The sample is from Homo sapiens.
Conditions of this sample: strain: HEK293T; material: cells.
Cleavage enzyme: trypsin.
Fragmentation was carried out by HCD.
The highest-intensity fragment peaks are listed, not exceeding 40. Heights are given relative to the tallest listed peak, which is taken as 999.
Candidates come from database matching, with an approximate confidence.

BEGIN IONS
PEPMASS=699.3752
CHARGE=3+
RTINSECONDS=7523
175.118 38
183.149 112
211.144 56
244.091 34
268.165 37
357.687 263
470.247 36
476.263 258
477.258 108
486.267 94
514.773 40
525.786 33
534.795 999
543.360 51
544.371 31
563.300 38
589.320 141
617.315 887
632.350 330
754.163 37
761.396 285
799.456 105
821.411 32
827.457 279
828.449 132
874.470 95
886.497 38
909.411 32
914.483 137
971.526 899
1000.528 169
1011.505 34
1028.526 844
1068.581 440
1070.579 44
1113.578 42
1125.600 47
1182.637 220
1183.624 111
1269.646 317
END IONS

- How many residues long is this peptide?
  Residues: 21.

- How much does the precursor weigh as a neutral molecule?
  2095.104 Da, the result of (m/z minus 1.00728) times 3.

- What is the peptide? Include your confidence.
  RAQGGFPLSGGPPLEGVGPFR (0.99)

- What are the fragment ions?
  175.12 y1
476.26 y4
632.35 y6
761.40 y7
874.47 y8
971.53 y9
486.27 y9^2+
1068.58 y10
534.80 y10^2+
1182.64 y12
1269.65 y13
470.25 b5
617.32 b6
357.69 b7^2+
827.46 b8
914.48 b9
1028.53 b11
514.77 b11^2+
1125.60 b12
563.30 b12^2+
525.79 y10-H2O^2+
477.26 b10-H2O^2+
1011.51 b11-NH3
589.32 a6
799.46 a8
1000.53 a11
183.15 PL-CO internal
211.14 PL internal